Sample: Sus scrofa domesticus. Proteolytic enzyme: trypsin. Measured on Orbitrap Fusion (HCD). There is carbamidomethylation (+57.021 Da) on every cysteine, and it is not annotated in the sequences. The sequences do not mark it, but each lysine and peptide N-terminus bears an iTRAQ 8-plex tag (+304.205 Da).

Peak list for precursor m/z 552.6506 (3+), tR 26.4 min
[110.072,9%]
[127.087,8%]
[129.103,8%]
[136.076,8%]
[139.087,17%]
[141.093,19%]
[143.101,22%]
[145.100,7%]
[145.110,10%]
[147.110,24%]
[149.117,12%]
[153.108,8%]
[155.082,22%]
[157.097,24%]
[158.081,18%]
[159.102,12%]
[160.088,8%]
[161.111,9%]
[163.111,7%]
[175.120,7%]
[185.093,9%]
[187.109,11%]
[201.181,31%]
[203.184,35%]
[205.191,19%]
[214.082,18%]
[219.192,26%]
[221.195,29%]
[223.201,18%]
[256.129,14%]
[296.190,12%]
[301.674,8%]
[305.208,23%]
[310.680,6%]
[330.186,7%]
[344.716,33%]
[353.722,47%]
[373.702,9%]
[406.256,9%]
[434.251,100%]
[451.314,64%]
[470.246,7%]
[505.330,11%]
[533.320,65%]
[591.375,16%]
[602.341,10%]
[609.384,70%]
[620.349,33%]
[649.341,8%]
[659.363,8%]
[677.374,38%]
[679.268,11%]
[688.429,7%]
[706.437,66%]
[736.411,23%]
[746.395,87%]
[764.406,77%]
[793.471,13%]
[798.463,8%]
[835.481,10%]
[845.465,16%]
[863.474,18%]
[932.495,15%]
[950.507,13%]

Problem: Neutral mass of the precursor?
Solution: By the relation M = (m/z − 1.00728) × 3, M is 1654.930 Da.

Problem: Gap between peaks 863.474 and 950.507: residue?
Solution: The residue matching the gap of 87.033 is serine (S), residue mass 87.032.

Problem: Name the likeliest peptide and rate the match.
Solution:
  EVSGSVSPGTK (0.99)

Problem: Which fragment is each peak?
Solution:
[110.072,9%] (n/a)
[127.087,8%] (internal PG-CO)
[129.103,8%] (n/a)
[136.076,8%] (n/a)
[139.087,17%] (n/a)
[141.093,19%] (n/a)
[143.101,22%] (n/a)
[145.100,7%] (n/a)
[145.110,10%] (n/a)
[147.110,24%] (n/a)
[149.117,12%] (n/a)
[153.108,8%] (n/a)
[155.082,22%] (internal PG)
[157.097,24%] (n/a)
[158.081,18%] (n/a)
[159.102,12%] (n/a)
[160.088,8%] (n/a)
[161.111,9%] (n/a)
[163.111,7%] (n/a)
[175.120,7%] (n/a)
[185.093,9%] (n/a)
[187.109,11%] (internal VS)
[201.181,31%] (n/a)
[203.184,35%] (n/a)
[205.191,19%] (n/a)
[214.082,18%] (n/a)
[219.192,26%] (n/a)
[221.195,29%] (n/a)
[223.201,18%] (n/a)
[256.129,14%] (internal PGT)
[296.190,12%] (y3-H2O^2)
[301.674,8%] (n/a)
[305.208,23%] (n/a)
[310.680,6%] (n/a)
[330.186,7%] (n/a)
[344.716,33%] (y4-H2O^2)
[353.722,47%] (y4^2)
[373.702,9%] (n/a)
[406.256,9%] (a1)
[434.251,100%] (b1)
[451.314,64%] (y1)
[470.246,7%] (n/a)
[505.330,11%] (a2)
[533.320,65%] (b2)
[591.375,16%] (y3-H2O)
[602.341,10%] (b3-H2O)
[609.384,70%] (y3)
[620.349,33%] (b3)
[649.341,8%] (n/a)
[659.363,8%] (b4-H2O)
[677.374,38%] (b4)
[679.268,11%] (n/a)
[688.429,7%] (y4-H2O)
[706.437,66%] (y4)
[736.411,23%] (a5)
[746.395,87%] (b5-H2O)
[764.406,77%] (b5)
[793.471,13%] (y5)
[798.463,8%] (n/a)
[835.481,10%] (a6)
[845.465,16%] (b6-H2O)
[863.474,18%] (b6)
[932.495,15%] (b7-H2O)
[950.507,13%] (b7)

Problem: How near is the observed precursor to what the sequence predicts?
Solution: The calculated m/z comes out at 552.6523, for an error of -3.1 ppm.

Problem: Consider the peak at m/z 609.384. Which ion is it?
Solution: m/z 609.384 = y3; the last 3 residues (GTK), charge 1+.